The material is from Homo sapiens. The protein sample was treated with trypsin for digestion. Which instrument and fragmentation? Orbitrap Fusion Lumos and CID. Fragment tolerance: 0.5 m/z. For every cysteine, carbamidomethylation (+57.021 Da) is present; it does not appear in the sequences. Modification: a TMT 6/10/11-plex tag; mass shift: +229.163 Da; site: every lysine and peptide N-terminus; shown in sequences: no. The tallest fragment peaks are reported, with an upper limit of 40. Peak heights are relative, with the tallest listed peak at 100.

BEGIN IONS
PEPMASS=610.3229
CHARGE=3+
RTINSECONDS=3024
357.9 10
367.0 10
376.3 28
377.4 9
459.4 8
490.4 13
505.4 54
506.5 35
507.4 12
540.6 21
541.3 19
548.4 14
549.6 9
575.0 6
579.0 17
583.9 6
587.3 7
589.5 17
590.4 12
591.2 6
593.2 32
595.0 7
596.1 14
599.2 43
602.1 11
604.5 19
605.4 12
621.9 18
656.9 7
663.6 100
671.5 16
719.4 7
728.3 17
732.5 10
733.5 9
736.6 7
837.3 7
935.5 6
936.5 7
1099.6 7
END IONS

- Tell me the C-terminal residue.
  K, lysine.

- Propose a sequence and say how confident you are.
  QM[Oxidation]IDNSYQVEK - secure, 99%

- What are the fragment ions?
  y1: 376.3
y2: 505.4
y4: 732.5
y4^2+: 367.0
y10^2+: 736.6
y3-NH3: 587.3
y1 isotope: 377.4

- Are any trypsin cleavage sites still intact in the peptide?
  No, none.